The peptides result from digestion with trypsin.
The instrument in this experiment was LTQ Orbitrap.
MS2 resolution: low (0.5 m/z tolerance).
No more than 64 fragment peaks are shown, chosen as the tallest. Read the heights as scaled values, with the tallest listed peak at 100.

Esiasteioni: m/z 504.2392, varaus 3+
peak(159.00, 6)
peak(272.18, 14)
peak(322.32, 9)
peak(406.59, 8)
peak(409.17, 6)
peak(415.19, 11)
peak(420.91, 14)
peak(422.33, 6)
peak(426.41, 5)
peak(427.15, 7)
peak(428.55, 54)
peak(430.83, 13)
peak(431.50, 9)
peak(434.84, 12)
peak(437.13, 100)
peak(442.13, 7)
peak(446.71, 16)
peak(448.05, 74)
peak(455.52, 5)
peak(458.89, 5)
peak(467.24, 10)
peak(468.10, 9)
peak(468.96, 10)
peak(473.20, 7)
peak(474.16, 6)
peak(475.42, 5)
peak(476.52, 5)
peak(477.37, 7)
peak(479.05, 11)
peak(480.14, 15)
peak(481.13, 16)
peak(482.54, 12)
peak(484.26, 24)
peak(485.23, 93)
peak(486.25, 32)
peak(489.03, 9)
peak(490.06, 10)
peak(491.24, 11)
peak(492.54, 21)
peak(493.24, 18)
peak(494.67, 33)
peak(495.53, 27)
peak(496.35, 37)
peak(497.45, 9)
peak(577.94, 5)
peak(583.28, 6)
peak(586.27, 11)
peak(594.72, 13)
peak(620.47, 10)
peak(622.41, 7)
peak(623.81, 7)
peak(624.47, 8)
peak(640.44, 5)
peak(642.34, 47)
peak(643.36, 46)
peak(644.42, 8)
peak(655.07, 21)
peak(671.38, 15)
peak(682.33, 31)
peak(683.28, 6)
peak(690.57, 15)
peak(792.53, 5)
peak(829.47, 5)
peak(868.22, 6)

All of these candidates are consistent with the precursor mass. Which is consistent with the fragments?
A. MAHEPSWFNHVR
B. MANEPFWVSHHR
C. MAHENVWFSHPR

Answer: C

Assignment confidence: near certain, 99%
Ion assignments: 272.18 [y2 +PR] | 409.17 [y3 +H] | 496.35 [y4 +S] | 829.47 [y6 +WF] | 415.19 [y6++] | 586.27 [y9++ +ENV] | 655.07 [y10++ +H] | 437.13 [y10+++] | 690.57 [y11++ +A] | 583.28 [b5] | 682.33 [b6 +V] | 868.22 [b7 +W] | 434.84 [b7++] | 620.47 [b10++ +FSH] | 322.32 [y5++ or b3-H2O] | 159.00 [imm W] | 497.45 [y4 isotope] | 683.28 [b6 isotope]